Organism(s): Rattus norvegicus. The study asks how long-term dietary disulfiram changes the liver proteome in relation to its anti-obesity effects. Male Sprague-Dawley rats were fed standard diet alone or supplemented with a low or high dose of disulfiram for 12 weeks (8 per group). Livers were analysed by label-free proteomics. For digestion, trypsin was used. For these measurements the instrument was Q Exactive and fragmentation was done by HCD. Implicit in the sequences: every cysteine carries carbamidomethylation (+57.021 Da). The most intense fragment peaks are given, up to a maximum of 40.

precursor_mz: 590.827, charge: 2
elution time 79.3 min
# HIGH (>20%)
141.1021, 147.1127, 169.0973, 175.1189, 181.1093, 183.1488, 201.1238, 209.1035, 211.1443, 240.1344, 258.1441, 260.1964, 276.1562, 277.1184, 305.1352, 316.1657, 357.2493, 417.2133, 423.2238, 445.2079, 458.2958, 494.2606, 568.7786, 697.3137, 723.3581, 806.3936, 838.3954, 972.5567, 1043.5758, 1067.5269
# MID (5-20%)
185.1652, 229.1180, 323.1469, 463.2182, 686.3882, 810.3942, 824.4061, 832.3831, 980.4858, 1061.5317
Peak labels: y1 at 147.1127; y2 at 260.1964; y3 at 357.2493; y4 at 458.2958; y8 at 972.5567; b2 at 209.1035; b3 at 323.1469; b6 at 723.3581; b7 at 824.4061; b3-H2O at 305.1352; b7-H2O at 806.3936; a2 at 181.1093
Top candidate: HANWTLTPLK (firm)
Mods: none; Calculated mass: 1179.6400 Da; Explained intensity: 38%; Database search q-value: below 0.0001; Neutral mass: 1179.639 Da